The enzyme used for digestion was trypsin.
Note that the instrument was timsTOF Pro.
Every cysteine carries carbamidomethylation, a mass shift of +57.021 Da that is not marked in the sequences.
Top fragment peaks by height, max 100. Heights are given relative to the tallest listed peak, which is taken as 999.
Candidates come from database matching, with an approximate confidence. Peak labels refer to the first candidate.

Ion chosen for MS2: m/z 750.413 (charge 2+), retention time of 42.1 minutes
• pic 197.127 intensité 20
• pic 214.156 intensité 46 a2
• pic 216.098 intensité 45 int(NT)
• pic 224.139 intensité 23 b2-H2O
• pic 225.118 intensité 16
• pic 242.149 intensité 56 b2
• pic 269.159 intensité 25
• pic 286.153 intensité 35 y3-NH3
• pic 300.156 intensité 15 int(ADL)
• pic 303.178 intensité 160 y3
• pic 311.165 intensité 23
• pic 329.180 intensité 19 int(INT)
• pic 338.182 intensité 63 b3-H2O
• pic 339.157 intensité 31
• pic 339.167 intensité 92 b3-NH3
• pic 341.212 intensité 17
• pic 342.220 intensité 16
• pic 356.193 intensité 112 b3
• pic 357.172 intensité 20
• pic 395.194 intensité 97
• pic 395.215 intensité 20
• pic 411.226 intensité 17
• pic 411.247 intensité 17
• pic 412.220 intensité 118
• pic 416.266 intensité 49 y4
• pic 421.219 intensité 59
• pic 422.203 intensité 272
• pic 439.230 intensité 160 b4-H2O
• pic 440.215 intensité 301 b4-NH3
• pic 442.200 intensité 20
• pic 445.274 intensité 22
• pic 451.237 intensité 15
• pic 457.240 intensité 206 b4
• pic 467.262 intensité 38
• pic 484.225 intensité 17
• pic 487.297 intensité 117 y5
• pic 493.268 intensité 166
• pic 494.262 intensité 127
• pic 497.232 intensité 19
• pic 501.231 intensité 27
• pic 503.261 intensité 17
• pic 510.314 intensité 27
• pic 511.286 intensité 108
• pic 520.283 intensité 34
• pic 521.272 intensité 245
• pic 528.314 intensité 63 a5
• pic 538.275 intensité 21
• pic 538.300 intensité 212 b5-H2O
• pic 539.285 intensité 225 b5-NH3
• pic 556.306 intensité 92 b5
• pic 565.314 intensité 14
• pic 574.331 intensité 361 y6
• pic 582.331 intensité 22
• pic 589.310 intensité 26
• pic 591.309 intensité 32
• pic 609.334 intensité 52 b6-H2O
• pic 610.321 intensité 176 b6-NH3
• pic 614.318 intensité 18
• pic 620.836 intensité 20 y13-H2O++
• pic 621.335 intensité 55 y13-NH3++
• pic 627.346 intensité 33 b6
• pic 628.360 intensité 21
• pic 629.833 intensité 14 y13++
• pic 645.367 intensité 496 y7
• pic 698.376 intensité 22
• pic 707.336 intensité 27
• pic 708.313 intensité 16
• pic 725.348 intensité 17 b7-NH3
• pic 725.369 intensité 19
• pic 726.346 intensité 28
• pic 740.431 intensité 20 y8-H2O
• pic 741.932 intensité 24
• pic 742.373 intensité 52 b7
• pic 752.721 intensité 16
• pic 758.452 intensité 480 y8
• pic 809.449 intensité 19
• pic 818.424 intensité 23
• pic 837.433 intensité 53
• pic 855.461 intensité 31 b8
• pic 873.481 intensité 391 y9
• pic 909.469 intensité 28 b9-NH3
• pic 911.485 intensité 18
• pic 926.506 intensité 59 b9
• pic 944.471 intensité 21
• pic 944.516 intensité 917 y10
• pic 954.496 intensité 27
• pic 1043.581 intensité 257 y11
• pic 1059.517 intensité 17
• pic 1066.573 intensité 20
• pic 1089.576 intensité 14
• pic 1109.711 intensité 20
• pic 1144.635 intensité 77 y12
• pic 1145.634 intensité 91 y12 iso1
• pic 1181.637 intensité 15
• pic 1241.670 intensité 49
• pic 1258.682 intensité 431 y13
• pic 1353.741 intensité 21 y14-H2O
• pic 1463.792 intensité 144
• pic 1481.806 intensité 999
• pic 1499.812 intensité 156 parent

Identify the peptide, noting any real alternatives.
QINTVADLASAIAGR
Estimated probability: 99%
Other candidates: none in contention

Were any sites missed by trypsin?
No site was missed.